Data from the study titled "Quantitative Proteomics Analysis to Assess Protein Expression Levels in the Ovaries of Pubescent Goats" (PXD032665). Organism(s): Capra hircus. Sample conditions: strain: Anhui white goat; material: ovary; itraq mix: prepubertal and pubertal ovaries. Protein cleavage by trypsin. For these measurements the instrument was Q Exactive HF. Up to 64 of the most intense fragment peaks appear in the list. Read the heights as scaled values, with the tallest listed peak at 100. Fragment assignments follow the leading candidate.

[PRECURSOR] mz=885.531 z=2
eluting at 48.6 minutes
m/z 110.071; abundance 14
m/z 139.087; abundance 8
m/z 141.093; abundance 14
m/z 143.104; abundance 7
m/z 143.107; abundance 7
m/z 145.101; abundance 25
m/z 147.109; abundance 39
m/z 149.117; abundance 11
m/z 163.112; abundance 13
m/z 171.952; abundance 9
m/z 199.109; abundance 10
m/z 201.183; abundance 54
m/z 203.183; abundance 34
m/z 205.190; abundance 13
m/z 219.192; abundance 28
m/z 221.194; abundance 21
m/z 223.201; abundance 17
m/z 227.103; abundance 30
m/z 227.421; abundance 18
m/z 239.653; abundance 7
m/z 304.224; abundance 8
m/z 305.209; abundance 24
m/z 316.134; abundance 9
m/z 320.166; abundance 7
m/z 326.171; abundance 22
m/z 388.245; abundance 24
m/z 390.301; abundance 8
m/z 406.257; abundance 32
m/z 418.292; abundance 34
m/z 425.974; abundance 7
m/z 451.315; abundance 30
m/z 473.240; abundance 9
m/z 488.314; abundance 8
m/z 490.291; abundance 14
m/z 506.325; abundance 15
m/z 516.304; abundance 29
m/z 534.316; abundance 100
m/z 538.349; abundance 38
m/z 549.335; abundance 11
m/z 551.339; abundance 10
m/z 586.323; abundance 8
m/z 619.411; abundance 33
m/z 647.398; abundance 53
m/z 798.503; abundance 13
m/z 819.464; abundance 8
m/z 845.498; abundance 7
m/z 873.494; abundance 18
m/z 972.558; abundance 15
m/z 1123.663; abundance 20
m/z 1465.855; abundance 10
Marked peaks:
451.315	y(1) +K(+304.21)
538.349	y(2) +S
798.503	y(4) +FL
1123.663	y(7) +PEV
406.257	b(1) +(+304.21)-T
534.316	b(2) +Q
647.398	b(3) +I
873.494	b(5) +PE
972.558	b(6) +V
516.304	b(2)-H2O
506.325	a(2)
619.411	a(3)
845.498	a(5)
326.171	PEV internal
473.240	PEVF internal
586.323	PEVFL internal
305.209	intact tag
Putative peptide: (+304.21)-TQIPEVFLSK(+304.21)
Conf.: secure, 99%
Calculated monoisotopic mass: 1769.0548 Da | Intensity explained: 47% | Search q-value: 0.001 | Protein: Vitamin D-binding protein (GC, A0A8C2RP84) | Species: Capra hircus | Order taken from the database: P4-E5, F7-L8